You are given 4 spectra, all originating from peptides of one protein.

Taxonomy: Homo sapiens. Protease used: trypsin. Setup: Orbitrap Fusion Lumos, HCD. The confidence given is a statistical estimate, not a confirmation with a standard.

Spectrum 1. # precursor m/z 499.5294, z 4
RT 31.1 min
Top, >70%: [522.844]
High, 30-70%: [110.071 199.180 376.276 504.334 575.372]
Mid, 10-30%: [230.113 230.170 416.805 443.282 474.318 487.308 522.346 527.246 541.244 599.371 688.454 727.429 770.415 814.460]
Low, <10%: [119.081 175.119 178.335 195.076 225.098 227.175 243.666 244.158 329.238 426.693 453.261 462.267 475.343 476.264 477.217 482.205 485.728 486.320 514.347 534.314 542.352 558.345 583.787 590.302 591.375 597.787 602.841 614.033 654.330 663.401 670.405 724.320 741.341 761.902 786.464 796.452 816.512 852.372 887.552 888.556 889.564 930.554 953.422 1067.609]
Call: LITQTFSHHNQLAQK[TMT6plex] (very high)
Identified fragments:
immonium H 110.071
a2 199.180
int. SH 225.098
b2 227.175
int. TQ 230.113
tag ion 230.170
y2-NH3(2+) 244.158
y1 376.276
y2-NH3 487.308
y2 504.334
y7(2+) 534.314
y3-NH3 558.345
y3 575.372
b10(2+) 590.302
y8(2+) 602.841
b11(2+) 654.330
y4 688.454
y11-NH3(2+) 761.902
y11(2+) 770.415
y5 816.512
y6 930.554
y7 1067.609

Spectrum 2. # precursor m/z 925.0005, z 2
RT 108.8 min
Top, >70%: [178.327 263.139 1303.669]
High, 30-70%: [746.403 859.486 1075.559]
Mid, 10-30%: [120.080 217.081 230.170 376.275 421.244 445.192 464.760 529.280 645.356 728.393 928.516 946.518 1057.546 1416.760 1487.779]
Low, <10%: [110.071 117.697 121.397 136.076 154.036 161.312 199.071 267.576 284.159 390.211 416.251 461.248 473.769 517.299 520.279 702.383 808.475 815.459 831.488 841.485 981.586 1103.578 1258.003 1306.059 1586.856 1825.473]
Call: [TMT6plex]-WTQTLSELDLAVPF (very high)
Identified fragments:
immonium F 120.080
int. SE-H2O 199.071
int. SE 217.081
tag ion 230.170
y2 263.139
b1 416.251
int. SELD 445.192
b2 517.299
b3 645.356
b4-H2O 728.393
b4 746.403
a5 831.488
b5-H2O 841.485
b5 859.486
b6-H2O 928.516
b6 946.518
b7-H2O 1057.546
b7 1075.559
b9 1303.669
b10 1416.760
b11 1487.779
b12 1586.856

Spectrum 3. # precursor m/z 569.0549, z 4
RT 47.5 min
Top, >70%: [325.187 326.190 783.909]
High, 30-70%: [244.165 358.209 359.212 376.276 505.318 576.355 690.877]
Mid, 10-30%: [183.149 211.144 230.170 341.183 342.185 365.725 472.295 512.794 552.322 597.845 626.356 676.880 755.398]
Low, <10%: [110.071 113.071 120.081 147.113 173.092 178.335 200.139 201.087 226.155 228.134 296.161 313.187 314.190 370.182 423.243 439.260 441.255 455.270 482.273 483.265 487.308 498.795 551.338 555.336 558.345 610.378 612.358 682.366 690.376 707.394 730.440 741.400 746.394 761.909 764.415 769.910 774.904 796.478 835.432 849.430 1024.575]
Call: RK[TMT6plex]TDFFIGGEEGMAEK[TMT6plex] (very high)
Identified fragments:
immonium F 120.081
int. IGG 228.134
tag ion 230.170
b4(2+) 365.725
y1 376.276
b5(2+) 439.260
y2-H2O 487.308
y2 505.318
b6(2+) 512.794
y3-H2O 558.345
y3 576.355
b8(2+) 597.845
b9(2+) 626.356
b10-NH3(2+) 682.366
b10(2+) 690.877
y4 707.394
b4 730.440
b11(2+) 755.398
y5 764.415
b12-H2O(2+) 774.904
b12(2+) 783.909
b13(2+) 849.430
b6 1024.575

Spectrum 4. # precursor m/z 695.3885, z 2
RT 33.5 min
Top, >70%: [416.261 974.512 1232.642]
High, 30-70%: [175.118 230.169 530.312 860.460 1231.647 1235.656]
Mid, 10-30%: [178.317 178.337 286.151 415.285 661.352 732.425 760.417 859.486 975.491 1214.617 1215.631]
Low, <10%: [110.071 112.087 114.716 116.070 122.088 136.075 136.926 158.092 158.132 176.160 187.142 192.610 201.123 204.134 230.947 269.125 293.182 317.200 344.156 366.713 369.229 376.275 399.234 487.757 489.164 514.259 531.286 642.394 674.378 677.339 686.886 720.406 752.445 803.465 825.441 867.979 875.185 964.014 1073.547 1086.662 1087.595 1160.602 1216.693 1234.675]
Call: GK[TMT6plex]DMVVDIQR (very high)
Identified fragments:
immonium R-NH3 112.087
y1-NH3 158.092
y1 175.118
tag ion 230.169
y2-NH3 286.151
y3-NH3 399.234
b2 415.285
y3 416.261
b7(2+) 487.757
y4-NH3 514.259
b3 530.312
y4 531.286
b4 661.352
a5 732.425
b5 760.417
b6 859.486
y7 860.460
b7 974.512
y8 975.491
b8 1087.595

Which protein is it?
Nuclear migration protein nudC (NUDC, Q9Y266).

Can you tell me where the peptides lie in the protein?
RKTDFFIGGEEGMAEK (38-53), LITQTFSHHNQLAQK (54-68), WTQTLSELDLAVPF (174-187), GKDMVVDIQR (195-204).

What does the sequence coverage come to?
The coverage comes to 55 of 331 residues, or 17%.